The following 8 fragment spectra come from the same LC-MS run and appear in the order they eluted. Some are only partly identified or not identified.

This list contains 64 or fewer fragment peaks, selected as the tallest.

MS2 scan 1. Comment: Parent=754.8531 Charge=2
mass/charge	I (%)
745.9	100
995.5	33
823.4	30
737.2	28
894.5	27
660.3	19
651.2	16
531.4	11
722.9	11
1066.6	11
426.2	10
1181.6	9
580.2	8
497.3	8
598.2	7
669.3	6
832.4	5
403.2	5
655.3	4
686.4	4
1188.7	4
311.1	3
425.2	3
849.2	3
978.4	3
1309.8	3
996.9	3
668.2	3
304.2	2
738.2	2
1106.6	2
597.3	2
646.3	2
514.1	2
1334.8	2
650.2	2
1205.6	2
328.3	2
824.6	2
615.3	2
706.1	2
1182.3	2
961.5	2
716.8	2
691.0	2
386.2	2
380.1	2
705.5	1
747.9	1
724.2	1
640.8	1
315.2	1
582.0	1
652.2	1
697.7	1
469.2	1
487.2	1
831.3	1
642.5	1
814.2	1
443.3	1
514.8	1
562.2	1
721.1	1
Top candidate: QAQDATAYEQVER (confident)
Mods: none | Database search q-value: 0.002
Fragment annotation: p-18(2+) 745.9, y8 995.5, y6 823.4, y7 894.5, y5 660.3, y4 531.4, y9 1066.6, b4-17 426.2, y10 1181.6, b5-17 497.3, b6-17 598.2, b7-17 669.3, b8-17 832.4, y3 403.2, y11(2+) 655.3, b7 686.4, b11-17 1188.7, b3-17 311.1, b4-18 425.2, b8 849.2, y11 1309.8, b7-18 668.2, y2 304.2, b10 1106.6, b6-18 597.3, b5 514.1, y6 13C 824.6

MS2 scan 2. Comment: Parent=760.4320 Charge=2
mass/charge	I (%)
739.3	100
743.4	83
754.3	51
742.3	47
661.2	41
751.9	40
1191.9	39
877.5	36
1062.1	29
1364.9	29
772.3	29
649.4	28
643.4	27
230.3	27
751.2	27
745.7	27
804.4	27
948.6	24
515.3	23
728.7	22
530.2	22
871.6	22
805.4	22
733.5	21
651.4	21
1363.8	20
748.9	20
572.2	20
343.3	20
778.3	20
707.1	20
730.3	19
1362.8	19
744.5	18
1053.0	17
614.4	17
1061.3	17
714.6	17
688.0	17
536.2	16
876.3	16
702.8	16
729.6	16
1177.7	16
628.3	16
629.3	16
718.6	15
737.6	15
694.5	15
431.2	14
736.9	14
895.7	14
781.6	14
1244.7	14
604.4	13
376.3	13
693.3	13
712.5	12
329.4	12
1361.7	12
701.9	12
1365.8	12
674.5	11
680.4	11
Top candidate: [TMT6plex]-VNEAVQ[Deamidated]IC[Carbamidomethyl]K[TMT6plex] (confident)
Mods: a TMT 6/10/11-plex tag on the N-terminus, deamidation on Q6, carbamidomethylation on C8 and a TMT 6/10/11-plex tag on K9 | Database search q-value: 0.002
Fragment annotation: b5 742.3, y8 1191.9, y5 877.5, y3 649.4, b4 643.4, y6 948.6, b6 871.6, b3 572.2, y4 778.3, y2 536.2, y1 376.3, b1 329.4

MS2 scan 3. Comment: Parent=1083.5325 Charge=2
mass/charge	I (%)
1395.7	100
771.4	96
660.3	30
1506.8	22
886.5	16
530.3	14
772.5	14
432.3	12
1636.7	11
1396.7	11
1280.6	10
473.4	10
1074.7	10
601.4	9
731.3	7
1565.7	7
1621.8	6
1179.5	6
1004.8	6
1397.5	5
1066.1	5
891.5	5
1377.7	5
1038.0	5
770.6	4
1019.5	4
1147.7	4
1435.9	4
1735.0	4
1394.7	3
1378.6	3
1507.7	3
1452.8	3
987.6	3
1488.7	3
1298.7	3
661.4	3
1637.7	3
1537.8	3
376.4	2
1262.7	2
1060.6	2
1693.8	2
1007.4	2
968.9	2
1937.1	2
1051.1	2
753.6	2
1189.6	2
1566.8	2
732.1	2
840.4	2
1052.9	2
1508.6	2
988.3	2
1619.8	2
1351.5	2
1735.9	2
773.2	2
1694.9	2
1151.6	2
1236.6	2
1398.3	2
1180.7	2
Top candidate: [TMT6plex]-SDLDAC[Carbamidomethyl]QC[Carbamidomethyl]TN[Deamidated]GLAGPK[TMT6plex] (confident)
Mods: a TMT 6/10/11-plex tag on the N-terminus, carbamidomethylation on C6, carbamidomethylation on C8, deamidation on N10 and a TMT 6/10/11-plex tag on K16 | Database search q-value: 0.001
Fragment annotation: b10 1395.7, y6 771.4, b4 660.3, y12 1506.8, y7 886.5, y3 530.3, y6 13C 772.5, b2 432.3, b13 1636.7, b10 13C 1396.7, b9 1280.6, y2 473.4, p-18(2+) 1074.7, y4 601.4, b5 731.3, b12 1565.7, y13 1621.8, b8 1179.5, b6 891.5, b10-18 1377.7, b7 1019.5, y9 1147.7, y14 1735.0, y12 13C 1507.7, b11 1452.8, y8 987.6, y12-18 1488.7, b4 13C 661.4, b13 13C 1637.7, a12 1537.8, y1 376.4, b9-18 1262.7, b14 1693.8, b12 13C 1566.8, b5 13C 732.1, y14 13C 1735.9, b14 13C 1694.9

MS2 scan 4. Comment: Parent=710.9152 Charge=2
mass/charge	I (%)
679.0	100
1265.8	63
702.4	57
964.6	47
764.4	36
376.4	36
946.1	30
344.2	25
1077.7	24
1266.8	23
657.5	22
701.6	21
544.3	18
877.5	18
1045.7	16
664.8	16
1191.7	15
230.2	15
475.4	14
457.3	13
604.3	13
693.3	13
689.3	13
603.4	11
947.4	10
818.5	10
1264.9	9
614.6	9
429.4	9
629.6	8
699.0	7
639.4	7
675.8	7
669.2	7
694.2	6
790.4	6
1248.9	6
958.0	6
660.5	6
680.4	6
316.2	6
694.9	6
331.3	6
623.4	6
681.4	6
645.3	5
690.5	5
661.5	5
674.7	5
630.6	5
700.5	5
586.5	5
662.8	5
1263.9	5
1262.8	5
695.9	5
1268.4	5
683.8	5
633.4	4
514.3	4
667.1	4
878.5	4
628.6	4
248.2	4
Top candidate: [TMT6plex]-NISIC[Carbamidomethyl]Q[Deamidated]VK[TMT6plex] (confident)
Mods: a TMT 6/10/11-plex tag on the N-terminus, carbamidomethylation on C5, deamidation on Q6 and a TMT 6/10/11-plex tag on K8 | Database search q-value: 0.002
Fragment annotation: p-18(2+) 702.4, y6 964.6, y4 764.4, y1 376.4, b1 344.2, y7 1077.7, b4 657.5, b3 544.3, y5 877.5, b7 1045.7, y2 475.4, b2 457.3, y3 604.3, a2 429.4, b4-18 639.4, a1 316.2, y3-18 586.5, y5 13C 878.5

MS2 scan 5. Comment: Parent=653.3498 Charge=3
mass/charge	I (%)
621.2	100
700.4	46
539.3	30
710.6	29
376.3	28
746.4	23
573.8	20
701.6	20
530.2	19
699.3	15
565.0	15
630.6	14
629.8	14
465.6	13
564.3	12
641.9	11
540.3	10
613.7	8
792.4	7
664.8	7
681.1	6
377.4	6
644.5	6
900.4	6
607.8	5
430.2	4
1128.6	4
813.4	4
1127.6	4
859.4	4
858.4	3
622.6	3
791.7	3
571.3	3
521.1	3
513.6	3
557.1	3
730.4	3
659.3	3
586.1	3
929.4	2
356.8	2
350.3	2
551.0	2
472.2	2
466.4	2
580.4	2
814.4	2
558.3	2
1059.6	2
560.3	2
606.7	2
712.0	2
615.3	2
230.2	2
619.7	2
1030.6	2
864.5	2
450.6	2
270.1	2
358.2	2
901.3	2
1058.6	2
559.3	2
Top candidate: unknown

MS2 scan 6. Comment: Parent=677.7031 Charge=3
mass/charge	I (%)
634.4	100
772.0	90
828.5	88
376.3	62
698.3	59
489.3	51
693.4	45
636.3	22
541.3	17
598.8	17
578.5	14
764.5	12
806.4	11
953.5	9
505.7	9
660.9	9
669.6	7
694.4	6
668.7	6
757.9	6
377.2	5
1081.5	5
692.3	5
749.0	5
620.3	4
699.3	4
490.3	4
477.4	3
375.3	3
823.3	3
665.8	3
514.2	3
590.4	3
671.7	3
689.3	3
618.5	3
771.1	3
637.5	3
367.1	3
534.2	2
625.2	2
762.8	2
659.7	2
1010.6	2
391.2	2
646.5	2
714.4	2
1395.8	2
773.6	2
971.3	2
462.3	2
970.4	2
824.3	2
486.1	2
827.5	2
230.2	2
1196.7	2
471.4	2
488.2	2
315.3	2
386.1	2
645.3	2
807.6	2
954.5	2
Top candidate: [TMT6plex]-GQDYLFGAN[Deamidated]AAGFLK[TMT6plex] (confident)
Mods: a TMT 6/10/11-plex tag on the N-terminus, deamidation on N9 and a TMT 6/10/11-plex tag on K15 | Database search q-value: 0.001
Fragment annotation: b10(2+) 634.4, b13(2+) 772.0, b14(2+) 828.5, y1 376.3, b12(2+) 698.3, y2 489.3, y4 693.4, y3 636.3, b8(2+) 541.3, b9(2+) 598.8, y5 764.5, b5 806.4, b6 953.5, b7(2+) 505.7, b11-18(2+) or y11-18(2+) 660.9, y4 13C 694.4, y1 13C 377.2, b8 1081.5, y2 13C 490.3, y3 13C 637.5, b10-18(2+) 625.2, b7 1010.6, y2-18 471.4, b6 13C 954.5

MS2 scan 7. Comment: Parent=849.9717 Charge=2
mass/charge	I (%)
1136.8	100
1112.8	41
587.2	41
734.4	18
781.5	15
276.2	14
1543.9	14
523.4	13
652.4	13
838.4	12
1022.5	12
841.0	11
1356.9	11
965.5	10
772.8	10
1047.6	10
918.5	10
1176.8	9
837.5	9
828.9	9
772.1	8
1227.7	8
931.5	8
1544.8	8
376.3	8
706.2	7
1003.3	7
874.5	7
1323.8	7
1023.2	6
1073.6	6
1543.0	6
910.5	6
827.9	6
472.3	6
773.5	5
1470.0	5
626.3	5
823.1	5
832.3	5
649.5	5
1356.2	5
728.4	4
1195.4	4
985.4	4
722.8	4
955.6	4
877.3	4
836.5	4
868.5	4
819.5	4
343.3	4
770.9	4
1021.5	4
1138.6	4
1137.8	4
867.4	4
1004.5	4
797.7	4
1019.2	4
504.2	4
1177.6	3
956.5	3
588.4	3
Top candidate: [TMT6plex]-LQ[Deamidated]DFLAEEFK[TMT6plex] (confident)
Mods: a TMT 6/10/11-plex tag on the N-terminus, deamidation on Q2 and a TMT 6/10/11-plex tag on K10 | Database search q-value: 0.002
Fragment annotation: y7 1112.8, b3 587.2, b4 734.4, y4 781.5, y2 523.4, y3 652.4, p-18(2+) 841.0, y9 1356.9, y6 965.5, b7 1047.6, b6 918.5, b8 1176.8, y8 1227.7, y1 376.3, b9 1323.8, b2 472.3, a5 819.5, b1 343.3, b8 13C 1177.6, b3 13C 588.4

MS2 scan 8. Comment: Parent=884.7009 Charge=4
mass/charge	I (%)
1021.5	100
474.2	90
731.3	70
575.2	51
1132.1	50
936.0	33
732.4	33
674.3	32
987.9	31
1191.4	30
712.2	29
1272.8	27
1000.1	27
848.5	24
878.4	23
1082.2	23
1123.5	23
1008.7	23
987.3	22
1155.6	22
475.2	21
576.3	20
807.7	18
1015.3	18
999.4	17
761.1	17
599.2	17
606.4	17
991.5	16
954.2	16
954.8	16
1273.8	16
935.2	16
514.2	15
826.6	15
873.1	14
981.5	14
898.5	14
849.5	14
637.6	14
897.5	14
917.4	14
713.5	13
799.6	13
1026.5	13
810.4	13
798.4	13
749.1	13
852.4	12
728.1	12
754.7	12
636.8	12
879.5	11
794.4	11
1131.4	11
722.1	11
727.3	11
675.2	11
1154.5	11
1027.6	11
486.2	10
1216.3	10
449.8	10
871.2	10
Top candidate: [TMT6plex]-GAQLINAEQGGGQC[Carbamidomethyl]TETAM[Oxidation]VPAILFGVTPAMR via the M+2 peak (fairly confident)
Mods: a TMT 6/10/11-plex tag on the N-terminus, carbamidomethylation on C14 and oxidation on M19
Fragment annotation: y4 474.2, y7 731.3, y5 575.2, y7 13C 732.4, y6 674.3, y8 878.4, b19(2+) 1082.2, b18(2+) 1008.7, y4 13C 475.2, y5 13C 576.3, b4 599.2, y9 991.5, b7 897.5, b8 1026.5, y12(2+) 636.8, b20(2+) 1131.4, y6 13C 675.2, b9 1154.5, b8 13C 1027.6, b3 486.2

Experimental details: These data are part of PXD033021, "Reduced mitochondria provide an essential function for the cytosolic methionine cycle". Material from Paratrimastix pyriformis was analysed. Experimental condition: material: cells; tmt channels: differential centrifugation subcellular fractions (LOPIT). The peptides come from proteins digested with trypsin. Acquired on Orbitrap Fusion with CID. Fragment masses are of low resolution, good to about 0.5 m/z.